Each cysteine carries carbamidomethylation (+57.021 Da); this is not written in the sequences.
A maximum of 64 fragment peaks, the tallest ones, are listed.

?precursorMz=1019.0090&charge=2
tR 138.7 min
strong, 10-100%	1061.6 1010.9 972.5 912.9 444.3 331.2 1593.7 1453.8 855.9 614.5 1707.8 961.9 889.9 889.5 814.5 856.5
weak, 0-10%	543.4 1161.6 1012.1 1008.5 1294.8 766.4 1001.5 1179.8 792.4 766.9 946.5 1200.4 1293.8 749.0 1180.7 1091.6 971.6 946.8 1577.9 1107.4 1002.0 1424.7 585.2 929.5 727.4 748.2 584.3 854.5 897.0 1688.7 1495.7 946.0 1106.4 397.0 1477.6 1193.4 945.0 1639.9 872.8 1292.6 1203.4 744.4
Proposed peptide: VLDAGQCNDSYSLAVIALK
Reliability: almost certain
Molecular formula: C88H145N23O30S
Calculated mass: 2036.0248 Da
Precursor error: -10.5 ppm
Matched intensity: 43%
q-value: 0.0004
Protein match: Hydroxylamine reductase (hcp, S7V4U5)
Measured neutral mass: 2036.003 Da
Fragment ions: {"1010.9": "parent-NH3++", "912.9": "y17++", "444.3": "y4+", "331.2": "y3+", "1593.7": "b15+", "1453.8": "y13+", "855.9": "y16++", "614.5": "y6+", "814.5": "y8+", "543.4": "y5+", "1161.6": "y11-H2O+", "1179.8": "y11+", "1293.8": "y12+", "1180.7": "y11+ isotope", "584.3": "b6+", "1477.6": "b14-NH3+", "1292.6": "b12-H2O+", "744.4": "b7+"}

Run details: The sample was obtained from Desulfococcus multivorans DSM 2059. Proteogenomic study of how Desulfobacteraceae sulfate-reducing bacteria achieve nutritional versatility. Desulfococcus multivorans 1be1 was grown on many single substrates (17 conditions), and whole-cell soluble proteomes from three biological replicates per substrate were profiled by shotgun LC-MS/MS to find substrate-specific and constitutive proteins. The sample: strain: 1be1 (DSM 2059); material: cells; extract: whole-cell lysate, tryptic digest (soluble proteins, shotgun). The digest was prepared with trypsin. The spectra were recorded on Bruker Daltonics amaZon series. Fragment tolerance: 0.5 m/z.